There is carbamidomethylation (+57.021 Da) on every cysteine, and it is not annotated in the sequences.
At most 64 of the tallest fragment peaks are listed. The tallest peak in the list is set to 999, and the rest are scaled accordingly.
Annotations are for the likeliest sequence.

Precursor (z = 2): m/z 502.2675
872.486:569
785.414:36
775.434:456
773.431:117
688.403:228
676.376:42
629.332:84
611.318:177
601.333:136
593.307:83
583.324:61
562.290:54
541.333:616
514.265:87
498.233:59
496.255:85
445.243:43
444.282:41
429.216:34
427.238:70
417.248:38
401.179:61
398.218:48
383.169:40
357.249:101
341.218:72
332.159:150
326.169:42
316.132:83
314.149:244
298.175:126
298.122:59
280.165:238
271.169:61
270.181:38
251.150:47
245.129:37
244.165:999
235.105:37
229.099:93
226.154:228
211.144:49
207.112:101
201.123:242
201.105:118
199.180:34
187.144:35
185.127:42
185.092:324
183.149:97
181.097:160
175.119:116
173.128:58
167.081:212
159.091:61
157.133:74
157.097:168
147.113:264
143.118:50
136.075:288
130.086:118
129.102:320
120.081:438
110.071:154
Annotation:
m/z 147.11: y1
m/z 244.17: y2
m/z 357.25: y3
m/z 444.28: y4
m/z 541.33: y5
m/z 271.17: y5²⁺
m/z 688.40: y6
m/z 775.43: y7
m/z 872.49: y8
m/z 229.10: b2
m/z 316.13: b3
m/z 129.10: y1-H2O
m/z 130.09: y1-NH3
m/z 226.15: y2-H2O
m/z 298.12: b3-H2O
m/z 201.11: a2
m/z 157.10: internal PS-CO
m/z 167.08: internal PS-H2O
m/z 173.13: internal SL-CO
m/z 183.15: internal LP-CO
m/z 185.09: internal PS
m/z 201.12: internal SL
m/z 211.14: internal LP
m/z 245.13: internal FP
m/z 280.17: internal PSL-H2O
m/z 298.18: internal PSL
m/z 314.15: internal PSF-H2O
m/z 332.16: internal PSF
m/z 429.22: internal PSFP
m/z 445.24: internal FPSL
m/z 629.33: internal PSFPSL
m/z 120.08: immonium F
Interpretation: MPSFPSLPK
Match probability: 99%
Formula: C47H74N10O12S | Theoretical neutral mass: 1002.5208 Da | Error: -0.4 ppm | Share of listed intensity explained: 73% | Backbone bonds with an ion: 8 of 8 | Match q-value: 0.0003 | Observed mass: 1002.520 Da

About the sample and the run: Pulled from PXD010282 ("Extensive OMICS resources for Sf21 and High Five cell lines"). The study's record names Spodoptera frugiperda and Trichoplusia ni. Sample details: strain: Sf21; material: cells; extract: tryptic peptides, high pH reversed-phase prefractionated; method: MaxQuant Andromeda peak list, HCD FTMS. Proteins were cut into peptides with trypsin. Fragments with a clear isotope pattern were recalculated as singly charged ions.